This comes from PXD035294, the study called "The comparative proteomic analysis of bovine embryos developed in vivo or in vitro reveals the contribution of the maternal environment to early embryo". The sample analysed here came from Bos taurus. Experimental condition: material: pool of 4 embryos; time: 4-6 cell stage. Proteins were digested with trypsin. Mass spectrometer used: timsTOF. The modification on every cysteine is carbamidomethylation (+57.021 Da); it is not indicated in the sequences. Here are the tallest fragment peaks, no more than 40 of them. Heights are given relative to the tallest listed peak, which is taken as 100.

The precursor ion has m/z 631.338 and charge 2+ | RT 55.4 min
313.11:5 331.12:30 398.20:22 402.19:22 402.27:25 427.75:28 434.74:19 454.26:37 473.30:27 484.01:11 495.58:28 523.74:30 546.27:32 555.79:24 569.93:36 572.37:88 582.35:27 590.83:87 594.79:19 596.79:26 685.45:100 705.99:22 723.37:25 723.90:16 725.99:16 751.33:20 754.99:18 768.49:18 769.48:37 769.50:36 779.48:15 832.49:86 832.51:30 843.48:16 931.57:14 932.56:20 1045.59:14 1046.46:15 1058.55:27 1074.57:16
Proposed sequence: DTNVM[Oxidation]LVALAAK, very high, 99%
Molecular formula: C54H96N14O18S
Explained intensity: 34%
Backbone bonds with an ion: 7 of 11
Source protein: Cytoskeleton-associated protein 5 (CKAP5, A0AAA9T894)
Location: 331-342
Taxon: Bos taurus
Interpreted peaks:
* 685.45 = y_7
* 572.37 = y_6
* 832.49 = y_8
* 331.12 = b_3
* 473.30 = y_5
* 402.27 = y_4
* 768.49 = y_8-64
* 931.57 = y_9
* 1045.59 = y_10
* 313.11 = b_3-18